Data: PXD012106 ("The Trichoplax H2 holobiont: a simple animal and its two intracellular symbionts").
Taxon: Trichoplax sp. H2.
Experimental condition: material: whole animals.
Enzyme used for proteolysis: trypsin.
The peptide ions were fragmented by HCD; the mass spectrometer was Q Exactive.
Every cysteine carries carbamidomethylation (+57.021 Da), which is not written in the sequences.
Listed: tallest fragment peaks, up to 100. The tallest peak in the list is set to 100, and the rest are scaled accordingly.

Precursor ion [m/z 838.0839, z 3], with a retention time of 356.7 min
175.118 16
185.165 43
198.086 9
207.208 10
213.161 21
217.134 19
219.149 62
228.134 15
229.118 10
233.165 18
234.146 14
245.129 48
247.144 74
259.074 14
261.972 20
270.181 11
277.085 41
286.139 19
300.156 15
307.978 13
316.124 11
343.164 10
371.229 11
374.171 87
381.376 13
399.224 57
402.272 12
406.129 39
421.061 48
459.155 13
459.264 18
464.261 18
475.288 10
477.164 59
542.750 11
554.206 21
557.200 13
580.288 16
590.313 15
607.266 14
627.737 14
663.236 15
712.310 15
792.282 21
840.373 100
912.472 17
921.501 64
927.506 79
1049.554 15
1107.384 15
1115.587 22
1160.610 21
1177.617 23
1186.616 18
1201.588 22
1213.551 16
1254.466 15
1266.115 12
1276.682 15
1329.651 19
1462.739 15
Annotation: y4 (402.272); y9 2+ (464.261); b9 2+ (542.750); b10 2+ (607.266); b6 (712.310); b7 (840.373); y9 (927.506); y11 (1115.587); y12 (1186.616); b10 (1213.551)
Possible identities:
1. DHM[+15.9949]VNVQPFEIASTPDEAIALAK (prob. 90%)
Mods: oxidation on M3
Formula: C110H174N28O37S
Calculated mass: 2511.2315 Da
Precursor mass error: -0.7 ppm
Backbone bonds with an ion: 8 of 22
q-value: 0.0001
From protein: Succinate--CoA ligase [GDP-forming] subunit beta, mitochondrial (TRIADDRAFT_55336, B3RUL6)
Protein positions: 47-69
Stretches of unproven order: D1-V6, P8-F9, S13-T14, P15-I19, A20-K23